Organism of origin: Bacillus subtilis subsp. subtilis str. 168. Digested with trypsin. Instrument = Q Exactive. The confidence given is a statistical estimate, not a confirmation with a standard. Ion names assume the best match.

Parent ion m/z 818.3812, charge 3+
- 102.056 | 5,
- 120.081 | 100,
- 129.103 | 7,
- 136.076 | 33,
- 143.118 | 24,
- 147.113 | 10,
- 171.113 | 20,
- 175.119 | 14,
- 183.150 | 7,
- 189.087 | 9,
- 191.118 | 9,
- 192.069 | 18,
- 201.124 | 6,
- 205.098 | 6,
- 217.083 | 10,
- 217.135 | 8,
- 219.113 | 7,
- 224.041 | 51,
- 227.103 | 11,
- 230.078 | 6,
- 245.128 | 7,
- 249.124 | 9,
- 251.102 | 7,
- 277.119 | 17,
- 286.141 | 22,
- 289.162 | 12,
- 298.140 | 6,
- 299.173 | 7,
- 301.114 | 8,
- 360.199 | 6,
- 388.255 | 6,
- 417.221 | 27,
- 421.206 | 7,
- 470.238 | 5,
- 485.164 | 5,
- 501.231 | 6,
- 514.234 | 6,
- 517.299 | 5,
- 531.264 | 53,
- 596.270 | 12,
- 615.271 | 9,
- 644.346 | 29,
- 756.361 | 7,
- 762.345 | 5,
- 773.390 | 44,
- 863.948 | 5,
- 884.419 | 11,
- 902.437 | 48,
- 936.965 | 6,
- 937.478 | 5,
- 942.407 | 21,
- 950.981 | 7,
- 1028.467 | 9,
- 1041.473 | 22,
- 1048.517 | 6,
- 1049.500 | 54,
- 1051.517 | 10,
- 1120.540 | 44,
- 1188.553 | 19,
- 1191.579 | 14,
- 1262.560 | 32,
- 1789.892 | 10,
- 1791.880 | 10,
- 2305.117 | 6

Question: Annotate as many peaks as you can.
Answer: 175.12 is y1 | 289.16 is y2 | 360.20 is y3 | 417.22 is y4 | 531.26 is y5 | 644.35 is y6 | 773.39 is y7 | 902.44 is y8 | 1049.50 is y9 | 1120.54 is y10 | 1191.58 is y11 | 217.08 is b2 | 615.27 is b6 | 762.35 is b7 | 1262.56 is b12 | 514.23 is y5-17 | 756.36 is y7-17 | 884.42 is y8-18 | 485.16 is b5-17 | 189.09 is a2 | 191.12 is internal AF-28 | 201.12 is internal SI | 219.11 is internal AF | 230.08 is internal DN | 249.12 is internal FE-28 | 277.12 is internal FE | 301.11 is internal EGN | 102.06 is Imm-E | 120.08 is Imm-F

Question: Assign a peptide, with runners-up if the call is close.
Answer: SEGNNLFSIDNAAAFEELNGANR
ID confidence: 99%
Close rivals: n/a

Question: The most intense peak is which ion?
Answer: The peak at m/z 120.081 comes from Imm-F, that is, the immonium ion of phenylalanine.

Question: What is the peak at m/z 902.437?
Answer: m/z 902.437: y8, the last 8 residues (EELNGANR), charge 1+.

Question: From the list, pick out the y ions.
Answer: y1, y2, y3, y4, y5, y6, y7, y8, y9, y10 and y11.